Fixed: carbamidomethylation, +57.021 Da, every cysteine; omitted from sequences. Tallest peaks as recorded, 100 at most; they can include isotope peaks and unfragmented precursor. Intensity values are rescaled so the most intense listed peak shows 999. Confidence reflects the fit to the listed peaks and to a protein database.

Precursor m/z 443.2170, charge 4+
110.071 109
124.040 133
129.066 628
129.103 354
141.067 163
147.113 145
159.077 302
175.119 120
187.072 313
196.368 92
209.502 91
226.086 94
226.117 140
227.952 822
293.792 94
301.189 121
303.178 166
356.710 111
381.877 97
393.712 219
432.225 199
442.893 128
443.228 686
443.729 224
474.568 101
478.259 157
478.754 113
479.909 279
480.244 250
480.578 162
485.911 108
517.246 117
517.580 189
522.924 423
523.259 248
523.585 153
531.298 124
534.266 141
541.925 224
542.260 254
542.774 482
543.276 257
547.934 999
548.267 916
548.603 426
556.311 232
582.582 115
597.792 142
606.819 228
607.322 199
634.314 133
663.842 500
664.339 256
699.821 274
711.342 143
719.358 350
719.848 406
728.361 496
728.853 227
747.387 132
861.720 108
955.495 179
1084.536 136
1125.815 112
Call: GAGEENKENERPSAGPK - confident, 99%
Theoretical neutral mass: 1768.8340 Da
Share of listed intensity explained: 59%
From protein: Signal recognition particle subunit SRP68 (SRP68, G5AQV9)
Taxon: Heterocephalus glaber
Measured neutral mass: 1768.839 Da
Annotated peaks: 129.066: b2 | 129.103: y1-H2O | 141.067: internal SA-H2O | 147.113: y1 | 159.077: internal SA | 187.072: internal GE | 226.117: internal AGP | 301.189: y3 | 356.710: y7++ | 478.259: y9++ | 485.911: y13+++ | 534.266: y10-NH3++ | 541.925: b16+++ | 542.260: b16+++ M+1 | 542.774: y10++ | 543.276: y10++ M+1 | 547.934: y15+++ | 548.267: y15+++ M+1 | 548.603: y15+++ M+2 | 556.311: y6 | 606.819: y11++ | 607.322: y11++ M+1 | 663.842: y12++ | 664.339: y12++ M+1 | 699.821: b13++ | 719.358: y13-H2O++ | 719.848: y13-NH3++ | 728.361: y13++ | 955.495: y9 | 1084.536: y10

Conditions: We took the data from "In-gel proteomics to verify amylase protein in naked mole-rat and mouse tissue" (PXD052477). Species listed for the study: Mus musculus and Heterocephalus glaber. The sample: extract: in-gel tryptic digest. Protein cleavage by trypsin. The fragmentation method was HCD, and the measurements were made on Orbitrap Exploris 480.